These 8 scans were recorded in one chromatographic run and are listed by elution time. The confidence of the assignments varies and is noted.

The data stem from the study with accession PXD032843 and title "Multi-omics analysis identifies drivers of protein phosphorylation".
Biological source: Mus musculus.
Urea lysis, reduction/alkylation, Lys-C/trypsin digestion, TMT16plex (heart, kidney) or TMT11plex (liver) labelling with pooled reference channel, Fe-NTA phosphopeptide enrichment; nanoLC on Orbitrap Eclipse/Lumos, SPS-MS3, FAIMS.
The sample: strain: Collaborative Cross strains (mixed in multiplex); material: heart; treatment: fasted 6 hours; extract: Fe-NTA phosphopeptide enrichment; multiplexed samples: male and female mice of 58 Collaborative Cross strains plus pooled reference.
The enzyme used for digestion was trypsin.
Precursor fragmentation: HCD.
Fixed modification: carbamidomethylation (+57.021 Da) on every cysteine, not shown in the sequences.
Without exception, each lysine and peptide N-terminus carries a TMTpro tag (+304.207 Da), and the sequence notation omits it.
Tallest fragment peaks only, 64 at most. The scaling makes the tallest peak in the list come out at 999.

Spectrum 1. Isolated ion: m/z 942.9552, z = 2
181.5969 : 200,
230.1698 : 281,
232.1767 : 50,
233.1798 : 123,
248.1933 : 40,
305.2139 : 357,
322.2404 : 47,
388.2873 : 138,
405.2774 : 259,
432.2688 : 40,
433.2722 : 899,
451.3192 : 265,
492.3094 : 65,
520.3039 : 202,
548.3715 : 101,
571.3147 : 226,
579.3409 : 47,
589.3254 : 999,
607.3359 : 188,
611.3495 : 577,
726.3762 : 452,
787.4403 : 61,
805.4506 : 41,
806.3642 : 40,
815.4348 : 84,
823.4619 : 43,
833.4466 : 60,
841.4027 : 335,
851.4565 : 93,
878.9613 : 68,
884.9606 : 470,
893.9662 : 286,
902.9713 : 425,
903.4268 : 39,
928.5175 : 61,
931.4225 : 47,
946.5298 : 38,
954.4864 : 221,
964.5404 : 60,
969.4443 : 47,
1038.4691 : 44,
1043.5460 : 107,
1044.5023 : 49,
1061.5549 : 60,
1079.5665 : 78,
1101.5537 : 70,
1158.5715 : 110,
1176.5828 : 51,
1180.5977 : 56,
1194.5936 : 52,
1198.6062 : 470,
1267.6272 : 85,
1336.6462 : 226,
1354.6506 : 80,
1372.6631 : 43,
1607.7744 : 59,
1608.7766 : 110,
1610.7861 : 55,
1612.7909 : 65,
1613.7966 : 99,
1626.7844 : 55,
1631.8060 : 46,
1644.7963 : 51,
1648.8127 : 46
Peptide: QSS[+79.9663]PFLDDCK [secure, 99%]
Annotation:
181.5969 : 200 (?),
230.1698 : 281 (?),
232.1767 : 50 (?),
233.1798 : 123 (?),
248.1933 : 40 (?),
305.2139 : 357 (intact tag),
322.2404 : 47 (?),
388.2873 : 138 (?),
405.2774 : 259 (a1),
432.2688 : 40 (?),
433.2722 : 899 (b1),
451.3192 : 265 (y1),
492.3094 : 65 (a2),
520.3039 : 202 (b2),
548.3715 : 101 (?),
571.3147 : 226 (?),
579.3409 : 47 (?),
589.3254 : 999 (b3-H3PO4),
607.3359 : 188 (?),
611.3495 : 577 (y2),
726.3762 : 452 (y3),
787.4403 : 61 (?),
805.4506 : 41 (?),
806.3642 : 40 (?),
815.4348 : 84 (?),
823.4619 : 43 (?),
833.4466 : 60 (b5-H3PO4),
841.4027 : 335 (y4),
851.4565 : 93 (?),
878.9613 : 68 (?),
884.9606 : 470 (?),
893.9662 : 286 (precursor-H3PO4(2+)),
902.9713 : 425 (?),
903.4268 : 39 (a5),
928.5175 : 61 (?),
931.4225 : 47 (b5),
946.5298 : 38 (b6-H3PO4),
954.4864 : 221 (y5),
964.5404 : 60 (?),
969.4443 : 47 (?),
1038.4691 : 44 (?),
1043.5460 : 107 (?),
1044.5023 : 49 (b6),
1061.5549 : 60 (b7-H3PO4),
1079.5665 : 78 (?),
1101.5537 : 70 (y6),
1158.5715 : 110 (?),
1176.5828 : 51 (b8-H3PO4),
1180.5977 : 56 (y7-H2O),
1194.5936 : 52 (?),
1198.6062 : 470 (y7),
1267.6272 : 85 (y8-H3PO4),
1336.6462 : 226 (?),
1354.6506 : 80 (y9-H3PO4),
1372.6631 : 43 (?),
1607.7744 : 59 (?),
1608.7766 : 110 (?),
1610.7861 : 55 (?),
1612.7909 : 65 (?),
1613.7966 : 99 (?),
1626.7844 : 55 (?),
1631.8060 : 46 (?),
1644.7963 : 51 (?),
1648.8127 : 46 (?)

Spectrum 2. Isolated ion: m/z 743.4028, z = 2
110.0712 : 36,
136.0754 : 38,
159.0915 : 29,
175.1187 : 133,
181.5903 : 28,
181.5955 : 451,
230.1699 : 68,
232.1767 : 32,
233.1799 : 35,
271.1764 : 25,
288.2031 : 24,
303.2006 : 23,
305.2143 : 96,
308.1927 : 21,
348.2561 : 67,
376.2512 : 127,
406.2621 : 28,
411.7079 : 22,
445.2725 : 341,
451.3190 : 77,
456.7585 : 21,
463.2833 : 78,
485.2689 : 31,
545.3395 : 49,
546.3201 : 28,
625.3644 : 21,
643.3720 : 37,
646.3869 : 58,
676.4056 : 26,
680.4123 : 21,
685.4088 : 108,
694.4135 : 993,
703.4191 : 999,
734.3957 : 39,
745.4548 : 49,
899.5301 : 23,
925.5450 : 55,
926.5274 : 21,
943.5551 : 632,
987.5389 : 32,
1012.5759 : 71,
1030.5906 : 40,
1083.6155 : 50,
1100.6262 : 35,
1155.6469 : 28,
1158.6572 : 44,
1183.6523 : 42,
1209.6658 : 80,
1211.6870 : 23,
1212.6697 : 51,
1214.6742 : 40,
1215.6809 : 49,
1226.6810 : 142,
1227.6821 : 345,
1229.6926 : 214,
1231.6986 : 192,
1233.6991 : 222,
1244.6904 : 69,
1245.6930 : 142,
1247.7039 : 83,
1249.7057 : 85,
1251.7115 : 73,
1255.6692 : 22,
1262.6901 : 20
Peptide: AS[+79.9663]PTVTSGLLR [secure, 99%]
Annotation:
110.0712 : 36 (?),
136.0754 : 38 (?),
159.0915 : 29 (?),
175.1187 : 133 (y1),
181.5903 : 28 (?),
181.5955 : 451 (?),
230.1699 : 68 (?),
232.1767 : 32 (?),
233.1799 : 35 (?),
271.1764 : 25 (y2-NH3),
288.2031 : 24 (y2),
303.2006 : 23 (?),
305.2143 : 96 (intact tag),
308.1927 : 21 (?),
348.2561 : 67 (a1),
376.2512 : 127 (b1),
406.2621 : 28 (?),
411.7079 : 22 (?),
445.2725 : 341 (b2-H3PO4),
451.3190 : 77 (?),
456.7585 : 21 (?),
463.2833 : 78 (?),
485.2689 : 31 (?),
545.3395 : 49 (y5),
546.3201 : 28 (?),
625.3644 : 21 (?),
643.3720 : 37 (b4-H3PO4),
646.3869 : 58 (y6),
676.4056 : 26 (?),
680.4123 : 21 (?),
685.4088 : 108 (?),
694.4135 : 993 (precursor-H3PO4(2+)),
703.4191 : 999 (?),
734.3957 : 39 (precursor-H2O(2+)),
745.4548 : 49 (y7),
899.5301 : 23 (?),
925.5450 : 55 (y9-H2O),
926.5274 : 21 (y9-NH3),
943.5551 : 632 (y9),
987.5389 : 32 (b8-H3PO4),
1012.5759 : 71 (y10-H3PO4),
1030.5906 : 40 (?),
1083.6155 : 50 (?),
1100.6262 : 35 (b9-H3PO4),
1155.6469 : 28 (?),
1158.6572 : 44 (?),
1183.6523 : 42 (?),
1209.6658 : 80 (?),
1211.6870 : 23 (?),
1212.6697 : 51 (?),
1214.6742 : 40 (?),
1215.6809 : 49 (?),
1226.6810 : 142 (?),
1227.6821 : 345 (?),
1229.6926 : 214 (?),
1231.6986 : 192 (?),
1233.6991 : 222 (?),
1244.6904 : 69 (?),
1245.6930 : 142 (?),
1247.7039 : 83 (?),
1249.7057 : 85 (?),
1251.7115 : 73 (?),
1255.6692 : 22 (?),
1262.6901 : 20 (?)

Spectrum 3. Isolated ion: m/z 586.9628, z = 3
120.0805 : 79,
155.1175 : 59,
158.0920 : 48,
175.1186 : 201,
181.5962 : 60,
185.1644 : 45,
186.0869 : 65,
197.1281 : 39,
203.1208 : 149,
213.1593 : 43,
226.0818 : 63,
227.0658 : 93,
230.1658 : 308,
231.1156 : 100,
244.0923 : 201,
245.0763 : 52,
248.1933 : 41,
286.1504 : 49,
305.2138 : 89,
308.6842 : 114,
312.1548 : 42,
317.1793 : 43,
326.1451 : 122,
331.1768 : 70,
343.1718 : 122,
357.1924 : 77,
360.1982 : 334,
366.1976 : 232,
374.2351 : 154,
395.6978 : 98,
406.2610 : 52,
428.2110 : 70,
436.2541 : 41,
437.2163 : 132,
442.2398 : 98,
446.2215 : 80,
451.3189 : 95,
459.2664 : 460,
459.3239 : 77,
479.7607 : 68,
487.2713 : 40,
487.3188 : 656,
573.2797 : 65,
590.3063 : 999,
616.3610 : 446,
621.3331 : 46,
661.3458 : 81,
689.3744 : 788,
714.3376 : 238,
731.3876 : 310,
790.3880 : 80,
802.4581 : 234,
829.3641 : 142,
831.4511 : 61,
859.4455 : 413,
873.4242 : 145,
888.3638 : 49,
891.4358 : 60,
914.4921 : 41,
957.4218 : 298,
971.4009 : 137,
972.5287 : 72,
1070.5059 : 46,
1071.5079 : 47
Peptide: S[+79.9663]LEDQLVMVGQR [secure, 99%]
Annotation:
120.0805 : 79 (?),
155.1175 : 59 (?),
158.0920 : 48 (y1-NH3),
175.1186 : 201 (y1),
181.5962 : 60 (?),
185.1644 : 45 (int LV-CO),
186.0869 : 65 (int GQ),
197.1281 : 39 (?),
203.1208 : 149 (int VM-CO),
213.1593 : 43 (int LV),
226.0818 : 63 (?),
227.0658 : 93 (int ED-H2O),
230.1658 : 308 (?),
231.1156 : 100 (int VM),
244.0923 : 201 (int DQ),
245.0763 : 52 (int ED),
248.1933 : 41 (?),
286.1504 : 49 (y2-NH3),
305.2138 : 89 (intact tag),
308.6842 : 114 (?),
312.1548 : 42 (?),
317.1793 : 43 (?),
326.1451 : 122 (?),
331.1768 : 70 (?),
343.1718 : 122 (y3-NH3),
357.1924 : 77 (?),
360.1982 : 334 (y3),
366.1976 : 232 (?),
374.2351 : 154 (?),
395.6978 : 98 (?),
406.2610 : 52 (?),
428.2110 : 70 (?),
436.2541 : 41 (?),
437.2163 : 132 (?),
442.2398 : 98 (y4-NH3),
446.2215 : 80 (?),
451.3189 : 95 (?),
459.2664 : 460 (y4),
459.3239 : 77 (?),
479.7607 : 68 (?),
487.2713 : 40 (?),
487.3188 : 656 (b2-H3PO4),
573.2797 : 65 (y5-NH3),
590.3063 : 999 (y5),
616.3610 : 446 (b3-H3PO4),
621.3331 : 46 (?),
661.3458 : 81 (?),
689.3744 : 788 (y6),
714.3376 : 238 (b3),
731.3876 : 310 (b4-H3PO4),
790.3880 : 80 (?),
802.4581 : 234 (y7),
829.3641 : 142 (b4),
831.4511 : 61 (?),
859.4455 : 413 (b5-H3PO4),
873.4242 : 145 (?),
888.3638 : 49 (?),
891.4358 : 60 (?),
914.4921 : 41 (?),
957.4218 : 298 (b5),
971.4009 : 137 (?),
972.5287 : 72 (b6-H3PO4),
1070.5059 : 46 (b6),
1071.5079 : 47 (b6 iso1)

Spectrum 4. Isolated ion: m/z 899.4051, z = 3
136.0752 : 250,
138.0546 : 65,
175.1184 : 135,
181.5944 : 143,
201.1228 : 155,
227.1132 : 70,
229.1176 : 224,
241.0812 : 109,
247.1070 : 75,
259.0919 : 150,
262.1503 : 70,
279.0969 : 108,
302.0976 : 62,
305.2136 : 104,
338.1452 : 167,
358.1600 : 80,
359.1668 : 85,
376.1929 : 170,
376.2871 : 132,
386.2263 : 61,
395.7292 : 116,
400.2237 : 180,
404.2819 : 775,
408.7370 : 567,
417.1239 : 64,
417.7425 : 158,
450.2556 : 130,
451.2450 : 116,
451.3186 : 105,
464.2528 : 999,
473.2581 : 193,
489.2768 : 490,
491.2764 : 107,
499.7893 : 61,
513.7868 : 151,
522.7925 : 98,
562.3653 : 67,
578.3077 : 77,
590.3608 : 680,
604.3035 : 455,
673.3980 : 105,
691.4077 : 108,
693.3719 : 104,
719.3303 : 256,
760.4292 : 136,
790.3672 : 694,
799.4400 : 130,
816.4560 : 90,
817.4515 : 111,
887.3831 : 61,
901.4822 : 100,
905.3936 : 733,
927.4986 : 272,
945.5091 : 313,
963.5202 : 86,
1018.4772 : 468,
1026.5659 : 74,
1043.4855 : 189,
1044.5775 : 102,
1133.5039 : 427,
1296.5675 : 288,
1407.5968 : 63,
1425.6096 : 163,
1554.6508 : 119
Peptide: VWTS[+79.9663]GQVEEYDLDADDINSR [secure, 98%]
Annotation:
136.0752 : 250 (Y immonium),
138.0546 : 65 (?),
175.1184 : 135 (y1),
181.5944 : 143 (?),
201.1228 : 155 (int VE-CO),
227.1132 : 70 (?),
229.1176 : 224 (int VE),
241.0812 : 109 (int EE-H2O),
247.1070 : 75 (?),
259.0919 : 150 (int EE),
262.1503 : 70 (y2),
279.0969 : 108 (int YD),
302.0976 : 62 (int DAD),
305.2136 : 104 (intact tag),
338.1452 : 167 (?),
358.1600 : 80 (int VEE),
359.1668 : 85 (y3-NH3),
376.1929 : 170 (y3),
376.2871 : 132 (a1),
386.2263 : 61 (?),
395.7292 : 116 (?),
400.2237 : 180 (?),
404.2819 : 775 (b1),
408.7370 : 567 (?),
417.1239 : 64 (int DADD),
417.7425 : 158 (?),
450.2556 : 130 (?),
451.2450 : 116 (?),
451.3186 : 105 (?),
464.2528 : 999 (?),
473.2581 : 193 (?),
489.2768 : 490 (y4),
491.2764 : 107 (?),
499.7893 : 61 (?),
513.7868 : 151 (?),
522.7925 : 98 (?),
562.3653 : 67 (a2),
578.3077 : 77 (?),
590.3608 : 680 (b2),
604.3035 : 455 (y5),
673.3980 : 105 (b3-H2O),
691.4077 : 108 (b3),
693.3719 : 104 (?),
719.3303 : 256 (y6),
760.4292 : 136 (b4-H3PO4),
790.3672 : 694 (y7),
799.4400 : 130 (?),
816.4560 : 90 (?),
817.4515 : 111 (b5-H3PO4),
887.3831 : 61 (y8-H2O),
901.4822 : 100 (?),
905.3936 : 733 (y8),
927.4986 : 272 (?),
945.5091 : 313 (b6-H3PO4),
963.5202 : 86 (?),
1018.4772 : 468 (y9),
1026.5659 : 74 (?),
1043.4855 : 189 (b6),
1044.5775 : 102 (b7-H3PO4),
1133.5039 : 427 (y10),
1296.5675 : 288 (y11),
1407.5968 : 63 (y12-H2O),
1425.6096 : 163 (y12),
1554.6508 : 119 (y13)

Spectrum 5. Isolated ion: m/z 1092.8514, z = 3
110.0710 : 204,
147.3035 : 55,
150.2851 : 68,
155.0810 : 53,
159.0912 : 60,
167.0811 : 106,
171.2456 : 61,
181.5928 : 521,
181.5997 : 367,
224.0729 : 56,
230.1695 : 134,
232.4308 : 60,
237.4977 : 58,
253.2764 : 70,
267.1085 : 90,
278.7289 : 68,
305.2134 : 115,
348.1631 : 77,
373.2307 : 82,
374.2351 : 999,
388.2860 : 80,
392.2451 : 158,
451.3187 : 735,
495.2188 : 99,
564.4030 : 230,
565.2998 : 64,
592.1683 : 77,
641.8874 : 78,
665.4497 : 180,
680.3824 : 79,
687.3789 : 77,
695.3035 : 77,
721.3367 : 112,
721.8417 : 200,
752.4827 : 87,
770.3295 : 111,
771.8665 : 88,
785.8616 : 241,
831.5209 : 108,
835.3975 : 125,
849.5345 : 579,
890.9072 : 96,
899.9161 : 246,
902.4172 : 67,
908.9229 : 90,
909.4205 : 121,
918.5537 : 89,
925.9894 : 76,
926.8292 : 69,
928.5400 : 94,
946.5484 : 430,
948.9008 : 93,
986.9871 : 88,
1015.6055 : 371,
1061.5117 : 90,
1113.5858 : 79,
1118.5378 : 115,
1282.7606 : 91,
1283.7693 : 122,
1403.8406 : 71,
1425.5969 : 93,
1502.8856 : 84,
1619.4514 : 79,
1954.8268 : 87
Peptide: S[+79.9663]PGSGSQSSGWHEVEPGLPS[+79.9663]PSTLK [uncertain, 40%]; alternatively SPGSGS[+79.9663]QSSGWHEVEPGLPS[+79.9663]PSTLK [outside chance, 25%]; alternatively SPGS[+79.9663]GSQSSGWHEVEPGLPS[+79.9663]PSTLK [outside chance, 15%]; alternatively SPGSGSQS[+79.9663]SGWHEVEPGLPS[+79.9663]PSTLK [outside chance, 10%]
Localization is not certain.
Annotation, taking the likeliest candidate:
110.0710 : 204 (H immonium),
147.3035 : 55 (?),
150.2851 : 68 (?),
155.0810 : 53 (int PG),
159.0912 : 60 (W immonium),
167.0811 : 106 (?),
171.2456 : 61 (?),
181.5928 : 521 (?),
181.5997 : 367 (?),
224.0729 : 56 (?),
230.1695 : 134 (?),
232.4308 : 60 (?),
237.4977 : 58 (?),
253.2764 : 70 (?),
267.1085 : 90 (int HE),
278.7289 : 68 (?),
305.2134 : 115 (intact tag),
348.1631 : 77 (?),
373.2307 : 82 (?),
374.2351 : 999 (?),
388.2860 : 80 (?),
392.2451 : 158 (?),
451.3187 : 735 (y1),
495.2188 : 99 (int HEVE),
564.4030 : 230 (y2),
565.2998 : 64 (?),
592.1683 : 77 (?),
641.8874 : 78 (y10-H3PO4(2+)),
665.4497 : 180 (y3),
680.3824 : 79 (?),
687.3789 : 77 (?),
695.3035 : 77 (b4-H2O),
721.3367 : 112 (b12-H3PO4(2+)),
721.8417 : 200 (?),
752.4827 : 87 (y4),
770.3295 : 111 (?),
771.8665 : 88 (?),
785.8616 : 241 (b13-H3PO4(2+)),
831.5209 : 108 (y5-H2O),
835.3975 : 125 (b14-H3PO4(2+)),
849.5345 : 579 (y5),
890.9072 : 96 (?),
899.9161 : 246 (b15-H3PO4(2+)),
902.4172 : 67 (?),
908.9229 : 90 (?),
909.4205 : 121 (?),
918.5537 : 89 (y6-H3PO4),
925.9894 : 76 (?),
926.8292 : 69 (?),
928.5400 : 94 (?),
946.5484 : 430 (?),
948.9008 : 93 (b15(2+)),
986.9871 : 88 (?),
1015.6055 : 371 (y7-H3PO4),
1061.5117 : 90 (b9-H3PO4),
1113.5858 : 79 (y7),
1118.5378 : 115 (b10-H3PO4),
1282.7606 : 91 (y10-H3PO4),
1283.7693 : 122 (y10-H3PO4 iso1),
1403.8406 : 71 (?),
1425.5969 : 93 (?),
1502.8856 : 84 (?),
1619.4514 : 79 (?),
1954.8268 : 87 (?)

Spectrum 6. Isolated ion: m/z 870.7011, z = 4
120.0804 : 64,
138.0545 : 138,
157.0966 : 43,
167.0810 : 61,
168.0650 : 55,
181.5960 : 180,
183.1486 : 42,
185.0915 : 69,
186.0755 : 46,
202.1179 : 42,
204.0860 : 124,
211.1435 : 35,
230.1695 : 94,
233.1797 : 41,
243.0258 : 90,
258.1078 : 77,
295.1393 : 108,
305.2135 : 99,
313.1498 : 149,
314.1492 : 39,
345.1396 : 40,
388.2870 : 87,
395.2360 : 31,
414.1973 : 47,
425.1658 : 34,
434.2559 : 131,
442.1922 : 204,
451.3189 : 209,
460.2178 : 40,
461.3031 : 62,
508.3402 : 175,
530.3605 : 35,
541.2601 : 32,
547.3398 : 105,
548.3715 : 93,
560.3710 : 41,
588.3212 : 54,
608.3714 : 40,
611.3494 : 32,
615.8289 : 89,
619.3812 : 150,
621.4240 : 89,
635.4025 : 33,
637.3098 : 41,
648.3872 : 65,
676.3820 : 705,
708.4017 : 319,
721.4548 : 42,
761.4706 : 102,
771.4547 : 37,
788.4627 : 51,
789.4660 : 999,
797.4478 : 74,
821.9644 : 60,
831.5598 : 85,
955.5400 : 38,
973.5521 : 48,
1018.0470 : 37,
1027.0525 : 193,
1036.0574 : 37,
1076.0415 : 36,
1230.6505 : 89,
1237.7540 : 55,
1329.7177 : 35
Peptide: ELELPSQEVPSFQGTES[+79.9663]PKPCK [favoured, 80%]; alternatively ELELPSQEVPSFQGT[+79.9663]ESPKPCK [outside chance, 15%]
Localization is not certain.
Annotation, taking the likeliest candidate:
120.0804 : 64 (F immonium),
138.0545 : 138 (?),
157.0966 : 43 (int PS-CO),
167.0810 : 61 (int PS-H2O),
168.0650 : 55 (?),
181.5960 : 180 (?),
183.1486 : 42 (int LP-CO),
185.0915 : 69 (int PS),
186.0755 : 46 (?),
202.1179 : 42 (?),
204.0860 : 124 (?),
211.1435 : 35 (int LP),
230.1695 : 94 (?),
233.1797 : 41 (?),
243.0258 : 90 (?),
258.1078 : 77 (int QE),
295.1393 : 108 (int PSQ-H2O),
305.2135 : 99 (intact tag),
313.1498 : 149 (int PSQ),
314.1492 : 39 (?),
345.1396 : 40 (int SQE),
388.2870 : 87 (?),
395.2360 : 31 (?),
414.1973 : 47 (?),
425.1658 : 34 (?),
434.2559 : 131 (b1),
442.1922 : 204 (int PSQE),
451.3189 : 209 (y1),
460.2178 : 40 (int PSFQ),
461.3031 : 62 (?),
508.3402 : 175 (?),
530.3605 : 35 (int PK),
541.2601 : 32 (int PSQEV),
547.3398 : 105 (b2),
548.3715 : 93 (?),
560.3710 : 41 (?),
588.3212 : 54 (?),
608.3714 : 40 (?),
611.3494 : 32 (y2),
615.8289 : 89 (?),
619.3812 : 150 (y5(2+)),
621.4240 : 89 (?),
635.4025 : 33 (?),
637.3098 : 41 (?),
648.3872 : 65 (a3),
676.3820 : 705 (b3),
708.4017 : 319 (y3),
721.4548 : 42 (?),
761.4706 : 102 (a4),
771.4547 : 37 (b4-H2O),
788.4627 : 51 (?),
789.4660 : 999 (b4),
797.4478 : 74 (y9-H3PO4(2+)),
821.9644 : 60 (?),
831.5598 : 85 (?),
955.5400 : 38 (b6-H2O),
973.5521 : 48 (b6),
1018.0470 : 37 (?),
1027.0525 : 193 (y13-H3PO4(2+)),
1036.0574 : 37 (?),
1076.0415 : 36 (y13(2+)),
1230.6505 : 89 (b8),
1237.7540 : 55 (y5),
1329.7177 : 35 (b9)

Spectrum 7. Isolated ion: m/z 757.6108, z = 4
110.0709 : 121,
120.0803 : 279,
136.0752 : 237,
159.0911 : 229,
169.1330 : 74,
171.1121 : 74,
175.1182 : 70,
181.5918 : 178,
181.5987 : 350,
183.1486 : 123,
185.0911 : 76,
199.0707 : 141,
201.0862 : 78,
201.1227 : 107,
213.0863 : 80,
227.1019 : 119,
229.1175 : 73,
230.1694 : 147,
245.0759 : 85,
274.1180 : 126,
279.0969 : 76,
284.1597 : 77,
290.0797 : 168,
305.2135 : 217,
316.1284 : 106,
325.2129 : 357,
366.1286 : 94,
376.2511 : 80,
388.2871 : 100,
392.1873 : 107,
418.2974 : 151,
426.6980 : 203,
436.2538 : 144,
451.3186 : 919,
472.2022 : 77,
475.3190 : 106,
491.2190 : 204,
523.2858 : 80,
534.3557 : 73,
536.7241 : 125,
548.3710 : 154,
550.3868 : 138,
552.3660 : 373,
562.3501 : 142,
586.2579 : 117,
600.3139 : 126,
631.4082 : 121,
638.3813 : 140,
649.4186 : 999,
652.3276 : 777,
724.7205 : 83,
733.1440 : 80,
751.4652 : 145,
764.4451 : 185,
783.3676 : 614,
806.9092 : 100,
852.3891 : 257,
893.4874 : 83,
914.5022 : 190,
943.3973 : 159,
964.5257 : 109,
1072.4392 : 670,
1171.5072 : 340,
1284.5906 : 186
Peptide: MSEMCEVLVYDSWEAEDPTK [secure, 99%]
Annotation:
110.0709 : 121 (?),
120.0803 : 279 (?),
136.0752 : 237 (Y immonium),
159.0911 : 229 (W immonium),
169.1330 : 74 (?),
171.1121 : 74 (?),
175.1182 : 70 (?),
181.5918 : 178 (?),
181.5987 : 350 (?),
183.1486 : 123 (?),
185.0911 : 76 (int DP-CO),
199.0707 : 141 (?),
201.0862 : 78 (int EA),
201.1227 : 107 (int EV-CO),
213.0863 : 80 (int DP),
227.1019 : 119 (?),
229.1175 : 73 (int EV),
230.1694 : 147 (?),
245.0759 : 85 (int ED),
274.1180 : 126 (int SW),
279.0969 : 76 (int YD),
284.1597 : 77 (?),
290.0797 : 168 (int CE),
305.2135 : 217 (intact tag),
316.1284 : 106 (int WE),
325.2129 : 357 (y3(2+)),
366.1286 : 94 (int YDS),
376.2511 : 80 (?),
388.2871 : 100 (?),
392.1873 : 107 (?),
418.2974 : 151 (?),
426.6980 : 203 (?),
436.2538 : 144 (b1),
451.3186 : 919 (y1),
472.2022 : 77 (?),
475.3190 : 106 (?),
491.2190 : 204 (?),
523.2858 : 80 (b2),
534.3557 : 73 (y2-H2O),
536.7241 : 125 (?),
548.3710 : 154 (?),
550.3868 : 138 (?),
552.3660 : 373 (y2),
562.3501 : 142 (?),
586.2579 : 117 (?),
600.3139 : 126 (?),
631.4082 : 121 (y3-H2O),
638.3813 : 140 (?),
649.4186 : 999 (y3),
652.3276 : 777 (b3),
724.7205 : 83 (?),
733.1440 : 80 (?),
751.4652 : 145 (?),
764.4451 : 185 (y4),
783.3676 : 614 (b4),
806.9092 : 100 (?),
852.3891 : 257 (?),
893.4874 : 83 (y5),
914.5022 : 190 (?),
943.3973 : 159 (b5),
964.5257 : 109 (y6),
1072.4392 : 670 (b6),
1171.5072 : 340 (b7),
1284.5906 : 186 (b8)

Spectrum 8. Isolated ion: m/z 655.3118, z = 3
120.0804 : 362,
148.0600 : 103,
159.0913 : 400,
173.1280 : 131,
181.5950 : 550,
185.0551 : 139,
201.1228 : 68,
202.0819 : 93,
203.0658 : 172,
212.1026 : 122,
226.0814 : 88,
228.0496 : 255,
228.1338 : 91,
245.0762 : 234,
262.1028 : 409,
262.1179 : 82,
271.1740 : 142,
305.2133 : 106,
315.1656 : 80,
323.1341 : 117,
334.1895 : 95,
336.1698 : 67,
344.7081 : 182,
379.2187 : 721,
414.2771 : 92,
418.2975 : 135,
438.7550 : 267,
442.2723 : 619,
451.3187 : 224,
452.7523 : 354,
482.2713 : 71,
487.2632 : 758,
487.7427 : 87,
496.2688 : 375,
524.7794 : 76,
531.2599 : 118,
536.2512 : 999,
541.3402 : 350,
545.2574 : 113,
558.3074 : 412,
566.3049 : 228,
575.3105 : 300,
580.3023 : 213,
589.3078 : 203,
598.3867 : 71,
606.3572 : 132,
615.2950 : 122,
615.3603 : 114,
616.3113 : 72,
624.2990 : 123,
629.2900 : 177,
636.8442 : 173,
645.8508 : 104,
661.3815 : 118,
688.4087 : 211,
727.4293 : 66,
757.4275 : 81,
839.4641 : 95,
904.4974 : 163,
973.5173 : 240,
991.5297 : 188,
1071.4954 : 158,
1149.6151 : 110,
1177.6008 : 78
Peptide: HVFS[+79.9663]FSWLNSLNE [secure, 99%]
Annotation:
120.0804 : 362 (F immonium),
148.0600 : 103 (y1),
159.0913 : 400 (W immonium),
173.1280 : 131 (int SL-CO),
181.5950 : 550 (?),
185.0551 : 139 (?),
201.1228 : 68 (int SL),
202.0819 : 93 (int NS),
203.0658 : 172 (?),
212.1026 : 122 (?),
226.0814 : 88 (?),
228.0496 : 255 (?),
228.1338 : 91 (int LN),
245.0762 : 234 (y2-NH3),
262.1028 : 409 (y2),
262.1179 : 82 (?),
271.1740 : 142 (b2(2+)),
305.2133 : 106 (intact tag),
315.1656 : 80 (int LNS),
323.1341 : 117 (?),
334.1895 : 95 (?),
336.1698 : 67 (?),
344.7081 : 182 (b3(2+)),
379.2187 : 721 (b4-H3PO4(2+)),
414.2771 : 92 (a1),
418.2975 : 135 (?),
438.7550 : 267 (?),
442.2723 : 619 (b1),
451.3187 : 224 (?),
452.7523 : 354 (b5-H3PO4(2+)),
482.2713 : 71 (?),
487.2632 : 758 (?),
487.7427 : 87 (?),
496.2688 : 375 (b6-H3PO4(2+)),
524.7794 : 76 (?),
531.2599 : 118 (?),
536.2512 : 999 (b6-H2O(2+)),
541.3402 : 350 (b2),
545.2574 : 113 (b6(2+)),
558.3074 : 412 (?),
566.3049 : 228 (?),
575.3105 : 300 (?),
580.3023 : 213 (?),
589.3078 : 203 (b7-H3PO4(2+)),
598.3867 : 71 (?),
606.3572 : 132 (?),
615.2950 : 122 (?),
615.3603 : 114 (?),
616.3113 : 72 (?),
624.2990 : 123 (?),
629.2900 : 177 (b7-H2O(2+)),
636.8442 : 173 (?),
645.8508 : 104 (b8-H3PO4(2+)),
661.3815 : 118 (?),
688.4087 : 211 (b3),
727.4293 : 66 (?),
757.4275 : 81 (b4-H3PO4),
839.4641 : 95 (?),
904.4974 : 163 (b5-H3PO4),
973.5173 : 240 (?),
991.5297 : 188 (b6-H3PO4),
1071.4954 : 158 (b6-H2O),
1149.6151 : 110 (?),
1177.6008 : 78 (b7-H3PO4)